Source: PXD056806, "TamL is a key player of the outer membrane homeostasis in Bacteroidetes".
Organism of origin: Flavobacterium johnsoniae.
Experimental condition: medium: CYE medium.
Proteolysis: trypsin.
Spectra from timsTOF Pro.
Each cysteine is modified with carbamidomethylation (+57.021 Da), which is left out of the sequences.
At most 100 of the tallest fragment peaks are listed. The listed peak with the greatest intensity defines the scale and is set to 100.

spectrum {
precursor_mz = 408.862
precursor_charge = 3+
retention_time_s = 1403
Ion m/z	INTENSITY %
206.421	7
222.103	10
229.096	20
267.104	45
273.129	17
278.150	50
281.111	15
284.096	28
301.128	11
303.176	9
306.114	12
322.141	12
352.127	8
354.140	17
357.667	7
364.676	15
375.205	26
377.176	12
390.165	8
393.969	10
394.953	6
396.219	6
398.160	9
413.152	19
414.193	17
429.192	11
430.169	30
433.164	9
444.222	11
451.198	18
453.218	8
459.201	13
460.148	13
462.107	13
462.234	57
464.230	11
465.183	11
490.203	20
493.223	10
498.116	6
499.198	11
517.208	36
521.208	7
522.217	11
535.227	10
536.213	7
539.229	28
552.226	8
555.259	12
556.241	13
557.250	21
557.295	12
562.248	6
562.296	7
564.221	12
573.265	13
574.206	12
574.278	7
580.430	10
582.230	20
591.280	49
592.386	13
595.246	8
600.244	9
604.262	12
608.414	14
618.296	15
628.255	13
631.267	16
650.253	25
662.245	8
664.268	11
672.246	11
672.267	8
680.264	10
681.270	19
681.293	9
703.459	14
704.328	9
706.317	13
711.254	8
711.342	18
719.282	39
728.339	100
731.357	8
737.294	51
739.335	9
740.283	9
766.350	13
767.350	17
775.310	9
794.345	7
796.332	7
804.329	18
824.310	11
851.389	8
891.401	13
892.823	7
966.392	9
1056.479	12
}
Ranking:
#1 LGYYHESPMK (99%)
Mods: none; Chemical formula: C56H81N13O16S; Cleavages seen: 7 of 9; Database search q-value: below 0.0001; Order taken from the database: G2-Y3, M9-K10
Explained peaks: y2 (278.150), y3 (375.205), y4 (462.234), y5 (591.280), y6 (728.339), y6 2+ (364.676), y7 (891.401), y9 2+ (556.241), y4-H2O (444.222), y5-H2O (573.265), int(HES) (354.140), int(YHE) (430.169)